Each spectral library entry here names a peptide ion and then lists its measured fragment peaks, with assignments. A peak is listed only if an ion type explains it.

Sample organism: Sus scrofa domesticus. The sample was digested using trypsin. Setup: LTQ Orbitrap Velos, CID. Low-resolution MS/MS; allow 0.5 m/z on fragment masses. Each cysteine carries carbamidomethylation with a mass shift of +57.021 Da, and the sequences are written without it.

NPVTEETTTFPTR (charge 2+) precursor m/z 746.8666
293.22 262 b3-18
311.26 245 b3
373.27 766 y3
374.31 152 y3 M+1
395.29 110 b4-17
520.25 767 y4
521.19 160 y4 M+1
541.34 146 b5
621.50 373 y5
641.41 80 y11^2
670.42 111 b6
681.10 78 y12-18^2
689.97 186 y12^2
722.38 335 y6
723.32 172 y6 M+1
823.50 522 y7
855.42 89 b8-17
952.58 373 y8
953.64 118 y8 M+1
955.48 97 b9-18
973.49 96 b9
1081.60 277 y9
1120.45 93 b10
1182.68 999 y10
1183.62 367 y10 M+1
Probability: 99%